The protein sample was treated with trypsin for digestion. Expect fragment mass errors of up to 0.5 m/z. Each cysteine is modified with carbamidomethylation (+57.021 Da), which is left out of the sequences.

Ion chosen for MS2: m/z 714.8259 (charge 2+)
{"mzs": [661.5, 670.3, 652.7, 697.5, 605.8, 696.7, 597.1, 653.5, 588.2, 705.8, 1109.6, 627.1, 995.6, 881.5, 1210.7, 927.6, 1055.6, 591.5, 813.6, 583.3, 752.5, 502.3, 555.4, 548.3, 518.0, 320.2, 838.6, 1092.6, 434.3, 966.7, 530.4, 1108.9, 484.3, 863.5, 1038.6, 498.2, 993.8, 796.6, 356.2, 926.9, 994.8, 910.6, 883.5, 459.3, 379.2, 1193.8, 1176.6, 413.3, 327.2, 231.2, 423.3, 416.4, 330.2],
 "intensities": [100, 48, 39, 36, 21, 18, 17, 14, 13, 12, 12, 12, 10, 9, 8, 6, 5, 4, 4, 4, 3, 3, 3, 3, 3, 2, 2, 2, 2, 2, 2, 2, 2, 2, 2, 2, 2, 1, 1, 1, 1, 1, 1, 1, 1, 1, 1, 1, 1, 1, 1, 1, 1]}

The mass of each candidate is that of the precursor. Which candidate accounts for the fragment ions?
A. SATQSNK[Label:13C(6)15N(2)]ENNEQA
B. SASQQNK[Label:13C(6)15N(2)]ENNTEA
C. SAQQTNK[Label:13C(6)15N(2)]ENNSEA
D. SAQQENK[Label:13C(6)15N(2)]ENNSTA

B
Matched b and y ions by option: 2 for A, 16 for B, 3 for C and 1 for D.

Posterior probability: 99%
Peaks accounted for:
320.2	y3
434.3	y4
548.3	y5
813.6	y7
927.6	y8
1055.6	y9
502.3	b5
752.5	b7
881.5	b8
995.6	b9
1109.6	b10
555.4	b10^2+
1210.7	b11
605.8	b11^2+
670.3	b12^2+
530.4	y5-18
627.1	y11-18^2+
863.5	b8-18
1092.6	b10-17
597.1	b11-18^2+
661.5	b12-18^2+
705.8	parent-18^2+